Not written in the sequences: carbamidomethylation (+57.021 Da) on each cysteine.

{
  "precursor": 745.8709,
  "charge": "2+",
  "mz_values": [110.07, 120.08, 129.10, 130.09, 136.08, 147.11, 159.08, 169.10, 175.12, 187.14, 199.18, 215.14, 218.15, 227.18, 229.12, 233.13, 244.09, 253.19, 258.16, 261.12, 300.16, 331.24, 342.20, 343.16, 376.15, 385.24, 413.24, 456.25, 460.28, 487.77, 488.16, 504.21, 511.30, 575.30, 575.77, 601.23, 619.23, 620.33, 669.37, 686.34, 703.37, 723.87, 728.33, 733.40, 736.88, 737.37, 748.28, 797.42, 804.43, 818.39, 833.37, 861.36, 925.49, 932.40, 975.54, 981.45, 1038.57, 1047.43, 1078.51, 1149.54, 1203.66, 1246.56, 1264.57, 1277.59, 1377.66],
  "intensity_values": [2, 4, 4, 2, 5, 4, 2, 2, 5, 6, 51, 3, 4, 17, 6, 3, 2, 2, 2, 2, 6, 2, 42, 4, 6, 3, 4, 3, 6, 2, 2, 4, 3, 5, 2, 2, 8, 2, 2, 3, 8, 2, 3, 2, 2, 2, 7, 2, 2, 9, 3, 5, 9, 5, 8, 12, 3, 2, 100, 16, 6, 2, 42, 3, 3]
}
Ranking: {"IIDAPYDQDELAK": "99%"}
Modified residues: none
Formula: C66H103N15O24
Calculated monoisotopic mass: 1489.7300 Da
From protein: Vesicular-fusion protein SEC18 (SMACR_08261, A0A8S8ZSB8)
Protein's organism: Sordaria macrospora
Neutral mass: 1489.727 Da
Order not fixed by the main ion series: none
Fragment annotation: 129.10 y1-H2O, 130.09 y1-NH3, 136.08 immonium Y, 147.11 y1, 169.10 internal AP, 199.18 a2, 218.15 y2, 227.18 b2, 229.12 internal ID, 233.13 internal PY-CO, 244.09 internal DQ, 261.12 internal PY, 300.16 internal IDA, 331.24 y3, 342.20 b3, 376.15 internal PYD, 385.24 a4, 413.24 b4, 460.28 y4, 488.16 internal DQDE, 504.21 internal PYDQ, 575.30 y5, 619.23 internal PYDQD, 686.34 y6-NH3, 703.37 y6, 748.28 internal PYDQDE, 818.39 y7, 981.45 y8, 1078.51 y9, 1149.54 y10, 1246.56 y11-H2O, 1264.57 y11, 1377.66 y12

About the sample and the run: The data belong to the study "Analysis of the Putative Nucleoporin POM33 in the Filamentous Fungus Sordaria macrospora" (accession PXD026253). The sample derives from Sordaria macrospora. The peptides result from digestion with trypsin. The data come from Q Exactive HF. The peak lists were processed by MaxQuant, which moves fragments of known charge to their 1+ m/z.